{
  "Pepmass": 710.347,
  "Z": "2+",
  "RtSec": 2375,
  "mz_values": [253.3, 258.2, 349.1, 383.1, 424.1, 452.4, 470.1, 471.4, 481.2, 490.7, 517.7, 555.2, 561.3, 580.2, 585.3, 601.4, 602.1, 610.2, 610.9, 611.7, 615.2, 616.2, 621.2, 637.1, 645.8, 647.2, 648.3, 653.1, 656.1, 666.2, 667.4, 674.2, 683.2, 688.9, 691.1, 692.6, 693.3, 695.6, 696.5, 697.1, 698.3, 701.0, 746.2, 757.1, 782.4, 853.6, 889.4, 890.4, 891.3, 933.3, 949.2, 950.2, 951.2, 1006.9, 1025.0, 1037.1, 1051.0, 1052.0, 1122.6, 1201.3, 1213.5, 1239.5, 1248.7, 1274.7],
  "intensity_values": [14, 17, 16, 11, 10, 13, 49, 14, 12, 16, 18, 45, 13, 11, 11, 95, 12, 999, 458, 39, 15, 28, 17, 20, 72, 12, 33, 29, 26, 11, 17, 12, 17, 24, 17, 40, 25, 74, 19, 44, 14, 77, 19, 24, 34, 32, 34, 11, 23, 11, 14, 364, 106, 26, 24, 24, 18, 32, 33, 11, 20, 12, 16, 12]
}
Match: AEPATPAEAAQSDR[Label:13C(6)] 0.99
Molecular formula: C51[13C]6H92N18O24 | Matched intensity: 51% | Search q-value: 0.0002 | Neutral mass: 1418.679 Da | Residues the ladder does not order: A1-E2, A4-T5, P6-A7, A9-R14
Fragment annotation:
- y12++, 610.2
- y9+, 950.2
- y9+ 13C, 951.2
- y12-H2O++, 601.4
- b5+, 470.1
- y7+, 782.4
- y11+, 1122.6
- y6+, 653.1
- b10-H2O+, 891.3

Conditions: Sample: Mus musculus. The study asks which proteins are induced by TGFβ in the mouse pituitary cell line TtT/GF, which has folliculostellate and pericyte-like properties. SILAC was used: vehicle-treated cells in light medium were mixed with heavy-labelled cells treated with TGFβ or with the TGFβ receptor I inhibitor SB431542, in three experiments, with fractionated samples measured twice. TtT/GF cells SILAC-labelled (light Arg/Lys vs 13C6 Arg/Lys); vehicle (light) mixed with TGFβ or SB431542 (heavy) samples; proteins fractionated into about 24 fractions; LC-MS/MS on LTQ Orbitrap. Experimental condition: strain: TtT/GF; material: cultured cells; silac mix: vehicle (light) and SB431542 TGFβ receptor I inhibitor (heavy); fraction: fraction 1. Cleaved with trypsin. The data come from LTQ Orbitrap. Expect fragment mass errors of up to 0.5 m/z.